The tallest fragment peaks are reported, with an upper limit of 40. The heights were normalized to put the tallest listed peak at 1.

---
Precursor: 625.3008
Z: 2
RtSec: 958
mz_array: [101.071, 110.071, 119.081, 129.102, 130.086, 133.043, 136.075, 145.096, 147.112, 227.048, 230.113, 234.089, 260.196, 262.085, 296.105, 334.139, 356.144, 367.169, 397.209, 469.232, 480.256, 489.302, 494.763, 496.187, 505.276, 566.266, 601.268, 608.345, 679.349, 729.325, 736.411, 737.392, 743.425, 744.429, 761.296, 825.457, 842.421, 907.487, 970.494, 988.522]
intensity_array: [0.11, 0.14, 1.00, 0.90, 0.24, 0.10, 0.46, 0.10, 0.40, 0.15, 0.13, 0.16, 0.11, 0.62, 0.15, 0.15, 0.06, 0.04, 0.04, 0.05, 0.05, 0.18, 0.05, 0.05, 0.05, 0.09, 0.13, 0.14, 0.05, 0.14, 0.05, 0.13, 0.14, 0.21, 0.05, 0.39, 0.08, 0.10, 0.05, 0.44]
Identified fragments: 101.071 [Imm-Q], 110.071 [Imm-H], 129.102 [y1-H2O], 130.086 [y1-NH3], 133.043 [Imm-C(cam)], 136.075 [Imm-Y], 147.112 [y1], 230.113 [TQ internal], 234.089 [a2], 260.196 [y2], 262.085 [b2], 367.169 [QHT internal], 480.256 [HTQI internal], 489.302 [y4], 494.763 [y8++], 496.187 [b4], 566.266 [y9-NH3++], 608.345 [y5-H2O], 736.411 [y6-H2O], 737.392 [y6-NH3], 761.296 [b6], 825.457 [y7], 988.522 [y8]
Proposed sequence: TC[Carbamidomethyl]YAQHTQIK
Certainty: firm
PTMs: carbamidomethylation on C2
Mass error: -4.0 ppm
Explained intensity: 66%
Cleavages seen: 6 of 9
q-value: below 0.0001
Residues the ladder does not order: T1-C2, Q5-H6, T7-Q8

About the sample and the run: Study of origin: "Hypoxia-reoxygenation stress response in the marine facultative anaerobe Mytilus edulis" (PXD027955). The sample originates from Mytilus edulis. Conditions of this sample: material: digestive gland mitochondria; extract: phosphoprotein enrichment; treatment: hypoxia-reoxygenation (10 min anoxia, 15 min reoxygenation). Digested with trypsin. Acquisition was done on Q Exactive.